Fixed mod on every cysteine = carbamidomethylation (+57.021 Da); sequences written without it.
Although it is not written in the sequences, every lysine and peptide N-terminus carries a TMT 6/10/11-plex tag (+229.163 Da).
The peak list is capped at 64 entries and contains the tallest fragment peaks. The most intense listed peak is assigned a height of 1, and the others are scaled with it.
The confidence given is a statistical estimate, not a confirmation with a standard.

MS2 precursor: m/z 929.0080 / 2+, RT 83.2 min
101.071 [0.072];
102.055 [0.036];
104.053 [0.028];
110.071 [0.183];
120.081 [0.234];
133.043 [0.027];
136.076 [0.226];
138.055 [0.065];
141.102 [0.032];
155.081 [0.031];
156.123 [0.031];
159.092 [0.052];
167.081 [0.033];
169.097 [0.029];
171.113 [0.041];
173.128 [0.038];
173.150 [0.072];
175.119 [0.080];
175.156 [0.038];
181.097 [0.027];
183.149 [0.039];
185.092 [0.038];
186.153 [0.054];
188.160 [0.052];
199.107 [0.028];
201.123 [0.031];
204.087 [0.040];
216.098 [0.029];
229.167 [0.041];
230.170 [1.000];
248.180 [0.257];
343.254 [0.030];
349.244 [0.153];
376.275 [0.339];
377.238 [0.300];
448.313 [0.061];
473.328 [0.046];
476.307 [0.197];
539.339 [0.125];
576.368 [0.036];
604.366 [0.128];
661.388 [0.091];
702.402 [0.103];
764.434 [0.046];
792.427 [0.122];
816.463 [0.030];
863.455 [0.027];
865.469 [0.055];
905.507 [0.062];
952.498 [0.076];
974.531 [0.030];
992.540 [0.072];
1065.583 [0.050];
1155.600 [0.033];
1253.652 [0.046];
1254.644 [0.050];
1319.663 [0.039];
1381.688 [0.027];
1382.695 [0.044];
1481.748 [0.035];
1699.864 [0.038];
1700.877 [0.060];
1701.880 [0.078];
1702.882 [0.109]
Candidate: FVQGMLSYYYK (99%)
PTMs: only the fixed ones
Calculated mass: 1855.9948 Da
Matched intensity: 66%
Observed mass: 1856.001 Da
Annotation: 101.07 is imm(Q), 104.05 is imm(M), 120.08 is imm(F), 136.08 is imm(Y), 173.13 is int(LS-CO), 201.12 is int(LS), 230.17 is intact tag, 349.24 is a1+, 376.28 is y1+, 377.24 is b1+, 448.31 is a2+, 476.31 is b2+, 539.34 is y2+, 576.37 is a3+, 604.37 is b3+, 661.39 is b4+, 702.40 is y3+, 764.43 is a5+, 792.43 is b5+, 865.47 is y4+, 905.51 is b6+, 952.50 is y5+, 974.53 is b7-H2O+, 992.54 is b7+, 1065.58 is y6+, 1155.60 is b8+, 1253.65 is y8+, 1254.64 is y8+ 13C

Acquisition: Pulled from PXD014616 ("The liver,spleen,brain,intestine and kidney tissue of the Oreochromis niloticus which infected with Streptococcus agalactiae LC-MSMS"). The origin of the sample is Oreochromis niloticus niloticus. Recorded for this sample: fraction: 10. Proteolytic enzyme: trypsin. Which instrument and fragmentation? Q Exactive and HCD.